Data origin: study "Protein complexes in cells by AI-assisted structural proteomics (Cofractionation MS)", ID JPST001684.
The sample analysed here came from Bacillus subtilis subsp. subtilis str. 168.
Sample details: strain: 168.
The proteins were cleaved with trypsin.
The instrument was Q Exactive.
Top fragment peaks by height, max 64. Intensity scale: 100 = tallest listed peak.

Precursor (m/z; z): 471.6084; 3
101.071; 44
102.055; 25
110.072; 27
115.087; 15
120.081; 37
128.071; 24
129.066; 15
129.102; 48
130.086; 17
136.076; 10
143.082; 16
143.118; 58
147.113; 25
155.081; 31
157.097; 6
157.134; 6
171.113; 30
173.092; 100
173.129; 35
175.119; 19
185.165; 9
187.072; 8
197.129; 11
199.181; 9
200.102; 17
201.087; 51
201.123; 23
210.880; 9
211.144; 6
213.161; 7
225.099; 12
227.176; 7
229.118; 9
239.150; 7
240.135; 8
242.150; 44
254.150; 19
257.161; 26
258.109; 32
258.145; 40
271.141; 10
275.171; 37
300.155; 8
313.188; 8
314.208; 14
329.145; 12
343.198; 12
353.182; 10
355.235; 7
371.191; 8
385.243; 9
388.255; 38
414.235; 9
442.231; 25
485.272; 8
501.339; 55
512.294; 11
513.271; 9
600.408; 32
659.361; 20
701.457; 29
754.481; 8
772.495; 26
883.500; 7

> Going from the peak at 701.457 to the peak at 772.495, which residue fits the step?
A difference of 71.038 is observed; it matches alanine (A), residue mass 71.037.

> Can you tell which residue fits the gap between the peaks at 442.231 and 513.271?
Between the peaks lies a gap of 71.040, matching alanine (A), for which the residue mass is 71.037.

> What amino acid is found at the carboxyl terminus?
K, lysine.

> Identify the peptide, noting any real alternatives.
1. AEGIAAQATVLIQK	almost certain

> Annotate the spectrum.
y1: 147.113
y2: 275.171
y3: 388.255
y4: 501.339
y5: 600.408
y6: 701.457
y7: 772.495
b2: 201.087
b3: 258.109
b4: 371.191
b5: 442.231
b6: 513.271
y1-H2O: 129.102
y1-NH3: 130.086
y2-H2O: 257.161
y2-NH3: 258.145
y7-H2O: 754.481
b4-H2O: 353.182
a2: 173.092
a4: 343.198
a5: 414.235
a6: 485.272
int GIA: 242.150
int AAQ: 271.141
int EGI: 300.155
int GIAA: 313.188
int TVL: 314.208
int LIQ: 355.235
int ATVL: 385.243
immonium Q: 101.071
immonium E: 102.055

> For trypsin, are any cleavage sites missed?
Count: 0.